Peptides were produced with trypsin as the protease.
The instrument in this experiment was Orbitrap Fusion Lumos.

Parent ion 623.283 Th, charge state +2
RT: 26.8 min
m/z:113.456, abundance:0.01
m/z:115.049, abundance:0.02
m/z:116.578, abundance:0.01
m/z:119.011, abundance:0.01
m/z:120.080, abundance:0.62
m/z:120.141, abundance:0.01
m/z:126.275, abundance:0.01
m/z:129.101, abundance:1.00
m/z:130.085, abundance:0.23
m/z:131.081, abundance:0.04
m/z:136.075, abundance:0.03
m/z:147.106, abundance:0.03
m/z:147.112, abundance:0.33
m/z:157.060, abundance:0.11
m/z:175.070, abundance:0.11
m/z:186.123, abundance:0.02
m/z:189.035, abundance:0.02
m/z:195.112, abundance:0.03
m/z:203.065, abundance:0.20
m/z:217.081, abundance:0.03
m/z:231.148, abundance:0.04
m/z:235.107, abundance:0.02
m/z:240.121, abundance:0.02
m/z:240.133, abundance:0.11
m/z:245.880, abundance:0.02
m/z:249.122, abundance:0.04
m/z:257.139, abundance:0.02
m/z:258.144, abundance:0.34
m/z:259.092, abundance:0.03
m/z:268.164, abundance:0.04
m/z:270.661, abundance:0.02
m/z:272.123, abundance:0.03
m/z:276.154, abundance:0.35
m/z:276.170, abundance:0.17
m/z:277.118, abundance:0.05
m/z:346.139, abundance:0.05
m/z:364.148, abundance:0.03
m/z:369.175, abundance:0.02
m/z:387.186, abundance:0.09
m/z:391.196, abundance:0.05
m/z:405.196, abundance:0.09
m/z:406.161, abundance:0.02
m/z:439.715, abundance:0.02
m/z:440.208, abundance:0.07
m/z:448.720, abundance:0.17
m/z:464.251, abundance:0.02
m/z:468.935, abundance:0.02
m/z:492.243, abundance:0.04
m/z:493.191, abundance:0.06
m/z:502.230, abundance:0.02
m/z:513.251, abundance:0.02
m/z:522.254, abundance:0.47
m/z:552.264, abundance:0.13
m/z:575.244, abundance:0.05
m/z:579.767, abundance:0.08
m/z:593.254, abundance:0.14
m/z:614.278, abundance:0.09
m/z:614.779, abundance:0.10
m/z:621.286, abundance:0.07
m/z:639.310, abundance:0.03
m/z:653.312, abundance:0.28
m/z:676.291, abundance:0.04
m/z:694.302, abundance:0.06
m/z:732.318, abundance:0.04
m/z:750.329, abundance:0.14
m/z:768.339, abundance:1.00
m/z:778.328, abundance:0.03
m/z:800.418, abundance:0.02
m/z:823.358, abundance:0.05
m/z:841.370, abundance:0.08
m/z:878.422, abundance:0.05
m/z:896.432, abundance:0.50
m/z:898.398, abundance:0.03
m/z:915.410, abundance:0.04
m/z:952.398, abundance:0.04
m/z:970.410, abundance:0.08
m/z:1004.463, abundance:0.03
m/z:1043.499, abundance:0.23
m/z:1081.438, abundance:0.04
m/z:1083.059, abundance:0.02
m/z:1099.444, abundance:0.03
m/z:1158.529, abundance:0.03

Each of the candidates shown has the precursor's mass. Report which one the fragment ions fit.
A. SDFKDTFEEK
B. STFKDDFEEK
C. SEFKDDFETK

A
Matching the b and y ions to the spectrum gives 18 for A, 11 for B and 8 for C.

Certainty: 0.99
Fragment matches: 120.080: immonium F, 129.101: y1-H2O+, 130.085: y1-NH3+, 147.112: y1+, 175.070: a2+, 203.065: b2+, 217.081: int. DT, 249.122: int. TF, 258.144: y2-H2O+, 259.092: int. EE, 276.154: y2+, 276.170: int. FK, 277.118: int. FE, 346.139: int. DTF-H2O, 364.148: int. DTF, 387.186: y3-H2O+, 391.196: int. DFK, 405.196: y3+, 406.161: int. FEE, 439.715: y7-H2O++, 440.208: y7-NH3++, 448.720: y7++, 492.243: int. FKDT, 493.191: int. DTFE, 513.251: y8-H2O++, 522.254: y8++, 552.264: y4+, 575.244: b5-H2O+, 579.767: y9++, 593.254: b5+, 614.278: parent-H2O++, 614.779: parent-H2O++ isotope, 653.312: y5+, 676.291: b6-H2O+, 694.302: b6+, 750.329: y6-H2O+, 768.339: y6+, 823.358: b7-H2O+, 841.370: b7+, 878.422: y7-H2O+, 896.432: y7+, 952.398: b8-H2O+, 970.410: b8+, 1043.499: y8+, 1081.438: b9-H2O+, 1099.444: b9+, 1158.529: y9+